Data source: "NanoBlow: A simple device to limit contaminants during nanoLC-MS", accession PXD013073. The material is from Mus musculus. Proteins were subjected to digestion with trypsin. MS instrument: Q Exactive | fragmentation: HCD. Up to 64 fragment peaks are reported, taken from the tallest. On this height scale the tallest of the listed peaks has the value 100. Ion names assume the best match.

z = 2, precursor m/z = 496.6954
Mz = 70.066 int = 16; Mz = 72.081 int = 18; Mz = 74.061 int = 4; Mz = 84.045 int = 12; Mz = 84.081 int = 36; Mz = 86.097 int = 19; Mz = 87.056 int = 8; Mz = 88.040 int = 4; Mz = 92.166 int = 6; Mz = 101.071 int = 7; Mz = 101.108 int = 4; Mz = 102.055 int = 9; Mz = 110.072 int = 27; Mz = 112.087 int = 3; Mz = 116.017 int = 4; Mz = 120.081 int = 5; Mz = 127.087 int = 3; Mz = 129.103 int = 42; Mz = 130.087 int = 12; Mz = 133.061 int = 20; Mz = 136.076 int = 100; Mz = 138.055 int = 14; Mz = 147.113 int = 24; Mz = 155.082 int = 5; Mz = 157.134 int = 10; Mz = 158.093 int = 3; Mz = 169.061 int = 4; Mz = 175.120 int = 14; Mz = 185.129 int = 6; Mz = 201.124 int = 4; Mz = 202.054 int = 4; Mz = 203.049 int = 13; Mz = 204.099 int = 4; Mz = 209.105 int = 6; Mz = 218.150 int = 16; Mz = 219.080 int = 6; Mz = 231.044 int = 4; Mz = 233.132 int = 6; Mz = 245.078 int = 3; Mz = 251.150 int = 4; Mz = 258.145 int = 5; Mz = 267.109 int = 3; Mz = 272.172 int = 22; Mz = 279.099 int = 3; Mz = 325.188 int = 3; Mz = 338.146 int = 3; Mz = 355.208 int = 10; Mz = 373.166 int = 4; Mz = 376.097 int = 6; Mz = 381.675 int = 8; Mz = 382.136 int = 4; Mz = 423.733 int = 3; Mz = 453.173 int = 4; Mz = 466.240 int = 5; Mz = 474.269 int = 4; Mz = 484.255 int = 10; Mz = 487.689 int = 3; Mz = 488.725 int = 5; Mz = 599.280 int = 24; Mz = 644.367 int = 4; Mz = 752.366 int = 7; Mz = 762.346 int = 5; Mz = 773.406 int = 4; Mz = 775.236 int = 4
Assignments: 84.045 [imm. E-H2O], 84.081 [imm. K-NH3], 88.040 [imm. D], 101.108 [imm. K], 102.055 [imm. E], 110.072 [imm. H], 116.017 [a1+], 129.103 [y1-H2O+], 130.087 [y1-NH3+], 136.076 [imm. Y], 147.113 [y1+], 201.124 [y2-NH3+], 203.049 [a2+], 209.105 [int. HA], 218.150 [y2+], 231.044 [b2+], 245.078 [int. DE], 267.109 [int. EH], 279.099 [int. YD], 338.146 [int. EHA], 355.208 [y3+], 373.166 [y6-NH3++], 376.097 [b3-H2O+], 381.675 [y6++], 382.136 [int. DEH], 453.173 [int. DEHA], 466.240 [y4-H2O+], 484.255 [y4+], 487.689 [p-H2O++], 599.280 [y5+], 762.346 [y6+], 775.236 [b6+]
Peptide candidates: {"C[Pyro-carbamidomethyl]SYDEHAK": "75%", "anything else": "25%"}
Observed mass: 991.376 Da